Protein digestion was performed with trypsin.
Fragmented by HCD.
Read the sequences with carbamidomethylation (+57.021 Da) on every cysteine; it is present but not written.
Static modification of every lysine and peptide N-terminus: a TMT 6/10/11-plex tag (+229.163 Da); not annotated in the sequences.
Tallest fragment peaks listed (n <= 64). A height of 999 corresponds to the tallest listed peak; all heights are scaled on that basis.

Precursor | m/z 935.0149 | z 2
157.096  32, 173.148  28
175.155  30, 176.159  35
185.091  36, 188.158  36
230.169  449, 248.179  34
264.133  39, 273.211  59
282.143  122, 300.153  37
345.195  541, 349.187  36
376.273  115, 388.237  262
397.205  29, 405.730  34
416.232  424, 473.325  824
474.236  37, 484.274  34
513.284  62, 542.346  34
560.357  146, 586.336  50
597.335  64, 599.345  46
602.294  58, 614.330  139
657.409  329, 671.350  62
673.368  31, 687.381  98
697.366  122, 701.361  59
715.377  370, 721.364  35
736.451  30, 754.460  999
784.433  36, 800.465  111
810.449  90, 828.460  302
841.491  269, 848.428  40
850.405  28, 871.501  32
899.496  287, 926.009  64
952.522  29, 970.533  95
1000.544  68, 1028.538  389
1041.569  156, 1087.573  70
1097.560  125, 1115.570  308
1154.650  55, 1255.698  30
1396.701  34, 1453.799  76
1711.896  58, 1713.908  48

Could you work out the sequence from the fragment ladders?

The precursor sits at m/z 935.0149 with charge 2+, so the neutral mass is 1868.015 Da.

In the y series, reading runs from the C-terminus and begins at water plus a proton (19.018):
y1 376.273: +357.255 = K(+229.16)
y2 473.325: +97.052 = P
y3 560.357: +87.032 = S
y4 657.409: +97.052 = P
y5 754.460: +97.051 = P
y6 841.491: +87.031 = S
y7 970.533: +129.042 = E
y8 1041.569: +71.036 = A
y9 1154.650: +113.081 = L/I
y10 1255.698: +101.048 = T
y12 1453.799: +198.101 = perhaps P + T (order unknown)
The last y ion falls 415.22 short of MH+, which corresponds to perhaps W, or A + D, or E + G, after taking off the terminal +229.16 (order unknown)

b-ion ladder, read starting at the N-terminus, from a single proton (1.007):
b1 345.195: +344.188 = D with the terminal +229.16
b2 416.232: +71.037 = A
b3 513.284: +97.052 = P
b4 614.330: +101.046 = T
b5 715.377: +101.047 = T
b6 828.460: +113.083 = L/I
b7 899.496: +71.036 = A
b8 1028.538: +129.042 = E
b9 1115.570: +87.032 = S
b 1396.701: +281.131 = an unread stretch
Remainder from the last b ion to MH+ minus water: 454.31 = perhaps K(+229.16) + P (order unknown)

The peptide matched here is DAPTTLAESPPSPK; its mass is calculated as 1868.030 Da. The mass differences alone cannot distinguish L from I.

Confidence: almost certain, 99%
Fragment assignments: 157.096 internal SP-28 | 185.091 internal SP | 230.169 cleaved tag | 264.133 internal SPP-18 | 282.143 internal SPP | 300.153 internal PTT | 345.195 b1 | 376.273 y1 | 388.237 a2 | 416.232 b2 | 473.325 y2 | 484.274 internal PTTLA | 513.284 b3 | 542.346 y3-18 | 560.357 y3 | 586.336 a4 | 614.330 b4 | 657.409 y4 | 687.381 a5 | 697.366 b5-18 | 715.377 b5 | 736.451 y5-18 | 754.460 y5 | 800.465 a6 | 810.449 b6-18 | 828.460 b6 | 841.491 y6 | 871.501 a7 | 899.496 b7 | 926.009 precursor-18^2 | 952.522 y7-18 | 970.533 y7 | 1000.544 a8 | 1028.538 b8 | 1041.569 y8 | 1087.573 a9 | 1097.560 b9-18 | 1115.570 b9 | 1154.650 y9 | 1255.698 y10 | 1396.701 b12 | 1453.799 y12